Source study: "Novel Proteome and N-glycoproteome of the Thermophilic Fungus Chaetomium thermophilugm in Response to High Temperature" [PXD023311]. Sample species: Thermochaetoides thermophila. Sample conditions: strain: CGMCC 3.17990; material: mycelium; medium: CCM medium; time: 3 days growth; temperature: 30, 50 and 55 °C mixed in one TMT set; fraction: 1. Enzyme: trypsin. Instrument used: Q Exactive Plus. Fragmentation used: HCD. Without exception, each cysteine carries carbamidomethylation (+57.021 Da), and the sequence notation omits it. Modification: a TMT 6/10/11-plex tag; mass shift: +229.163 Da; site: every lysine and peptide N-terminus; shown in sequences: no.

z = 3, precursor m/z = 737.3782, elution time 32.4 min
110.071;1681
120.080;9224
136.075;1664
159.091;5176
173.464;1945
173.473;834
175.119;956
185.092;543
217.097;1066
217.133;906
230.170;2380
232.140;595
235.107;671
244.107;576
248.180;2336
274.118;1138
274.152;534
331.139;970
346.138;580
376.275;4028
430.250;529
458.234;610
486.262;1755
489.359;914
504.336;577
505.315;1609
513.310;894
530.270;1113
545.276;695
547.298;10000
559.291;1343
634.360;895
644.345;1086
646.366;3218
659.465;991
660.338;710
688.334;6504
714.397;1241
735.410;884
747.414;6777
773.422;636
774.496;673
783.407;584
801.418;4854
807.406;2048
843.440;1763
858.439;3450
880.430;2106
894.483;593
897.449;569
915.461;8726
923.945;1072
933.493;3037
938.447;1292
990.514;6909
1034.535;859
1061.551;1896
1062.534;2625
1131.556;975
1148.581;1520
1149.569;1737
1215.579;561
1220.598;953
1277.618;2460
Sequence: EAEEIGGFSAGWTVPFAGR
Posterior probability: 90%
Modified residues: only the fixed ones
Formula: C98[13C]4H149N24[15N]O30
Calculated mass: 2209.1007 Da
Error: +5.5 ppm
Matched intensity: 71%
Protein's organism: Chaetomium thermophilum
Observed mass: 2209.113 Da
Annotation: {"120.080": "imm F", "159.091": "imm W", "175.119": "y1", "217.097": "int(FS-H2O)", "230.170": "cleaved tag", "232.140": "y2", "235.107": "int(FS)", "244.107": "int(GW)", "274.152": "y5^2", "430.250": "b2", "530.270": "y5-NH3", "547.298": "y5", "559.291": "b3", "646.366": "y6", "660.338": "a4", "688.334": "b4", "747.414": "y7", "773.422": "a5", "783.407": "b5-H2O", "801.418": "b5", "858.439": "b6", "897.449": "b7-H2O", "915.461": "b7", "933.493": "y8", "990.514": "y9", "1034.535": "a8", "1061.551": "y10", "1062.534": "b8", "1131.556": "b9-H2O", "1148.581": "y11", "1149.569": "b9", "1220.598": "b10", "1277.618": "b11"}